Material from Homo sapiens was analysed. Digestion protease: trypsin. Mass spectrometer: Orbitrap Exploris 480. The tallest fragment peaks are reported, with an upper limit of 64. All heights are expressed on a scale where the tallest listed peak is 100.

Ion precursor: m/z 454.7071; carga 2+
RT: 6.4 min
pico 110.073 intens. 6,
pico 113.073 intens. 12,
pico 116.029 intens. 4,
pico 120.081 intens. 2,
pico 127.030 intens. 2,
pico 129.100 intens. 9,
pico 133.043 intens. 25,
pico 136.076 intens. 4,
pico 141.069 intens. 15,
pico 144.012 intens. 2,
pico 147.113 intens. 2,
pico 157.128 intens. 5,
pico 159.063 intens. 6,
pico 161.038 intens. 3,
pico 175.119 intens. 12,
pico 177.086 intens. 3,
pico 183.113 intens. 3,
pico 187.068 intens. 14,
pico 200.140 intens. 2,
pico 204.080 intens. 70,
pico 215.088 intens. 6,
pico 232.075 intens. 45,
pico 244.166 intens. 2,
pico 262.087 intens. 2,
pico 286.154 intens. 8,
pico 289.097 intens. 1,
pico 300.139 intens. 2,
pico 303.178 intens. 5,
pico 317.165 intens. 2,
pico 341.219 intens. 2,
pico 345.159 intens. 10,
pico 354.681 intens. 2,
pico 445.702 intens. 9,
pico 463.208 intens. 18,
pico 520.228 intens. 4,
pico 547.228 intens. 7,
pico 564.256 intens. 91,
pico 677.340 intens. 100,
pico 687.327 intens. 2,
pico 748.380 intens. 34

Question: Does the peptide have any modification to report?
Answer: Yes. Present: carbamidomethylation on C1 and carbamidomethylation on C5.

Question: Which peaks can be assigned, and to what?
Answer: 175.12 is y1 +R | 303.18 is y2 +Q | 463.21 is y3 +C[Carbamidomethyl] | 564.26 is y4 +T | 677.34 is y5 +I | 748.38 is y6 +A | 232.08 is b2 +C[Carbamidomethyl]A | 345.16 is b3 +I | 286.15 is y2-NH3 | 547.23 is y4-NH3 | 133.04 is a1 | 204.08 is a2 | 317.17 is a3 | 445.70 is parent-H2O²⁺ | 262.09 is TC[Carbamidomethyl] internal | 289.10 is C[Carbamidomethyl]Q internal

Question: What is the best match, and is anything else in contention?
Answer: C[Carbamidomethyl]AITC[Carbamidomethyl]QR
Estimated confidence: firm, 99%